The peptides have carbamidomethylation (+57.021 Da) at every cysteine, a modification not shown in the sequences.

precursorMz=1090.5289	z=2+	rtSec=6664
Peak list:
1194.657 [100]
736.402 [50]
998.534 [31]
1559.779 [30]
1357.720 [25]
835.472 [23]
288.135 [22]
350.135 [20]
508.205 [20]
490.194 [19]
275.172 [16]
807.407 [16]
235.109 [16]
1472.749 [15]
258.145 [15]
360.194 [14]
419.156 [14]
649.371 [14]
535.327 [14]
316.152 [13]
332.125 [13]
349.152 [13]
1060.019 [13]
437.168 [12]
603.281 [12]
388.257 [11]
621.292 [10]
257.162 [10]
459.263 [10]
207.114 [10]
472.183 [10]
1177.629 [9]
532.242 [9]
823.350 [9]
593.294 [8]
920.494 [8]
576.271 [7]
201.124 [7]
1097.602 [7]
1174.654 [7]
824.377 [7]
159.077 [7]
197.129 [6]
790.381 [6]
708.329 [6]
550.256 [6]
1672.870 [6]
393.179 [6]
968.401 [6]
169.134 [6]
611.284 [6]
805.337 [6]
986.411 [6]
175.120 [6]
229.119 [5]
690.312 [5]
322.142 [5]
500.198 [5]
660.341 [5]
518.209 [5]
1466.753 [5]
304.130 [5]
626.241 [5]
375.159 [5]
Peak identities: b2 = 159.077; internal PV-28 = 169.134; internal PV = 197.129; internal LS = 201.124; internal SF-28 = 207.114; internal DL = 229.119; internal SF = 235.109; y2-18 = 257.162; y2-17 = 258.145; y2 = 275.172; b3-18 = 288.135; internal SFS-18 = 304.130; internal SDL = 316.152; internal SFS = 322.142; internal FSD-18 = 332.125; internal SNF = 349.152; internal FSD = 350.135; internal YPV = 360.194; y3 = 388.257; b4 = 393.179; internal SFSD = 437.168; internal PVYV = 459.263; b5-18 = 490.194; b5 = 508.205; y4 = 535.327; a6 = 593.294; b6-18 = 603.281; b6 = 621.292; y5 = 649.371; internal PVYVSN = 660.341; b7-18 = 690.312; b7 = 708.329; y6 = 736.402; b8-18 = 805.337; b8 = 823.350; y7 = 835.472; b9-18 = 968.401; b9 = 986.411; y8 = 998.534; y9 = 1097.602; y10-17 = 1177.629; y10 = 1194.657; y11 = 1357.720; y12 = 1472.749; y13 = 1559.779; y14 = 1672.870
Suggested sequence: ASFSDLSDYPVYVSNFIQK, probability 99%
Matched intensity: 83%
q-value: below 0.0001
Protein's organism: Bombyx mori
Neutral mass: 2179.043 Da
Stretches of unproven order: A1-S2, F3-S4, Q18-K19

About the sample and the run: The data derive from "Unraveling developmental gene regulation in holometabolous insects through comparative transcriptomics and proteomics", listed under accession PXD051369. The analysed material came from Bombyx mori. Sample conditions: material: whole animal; time: pupa, day 3 post-pupation; stage: pupa. Enzymatic digestion was performed using trypsin. Instrument: Orbitrap Exploris 480; fragmentation: HCD.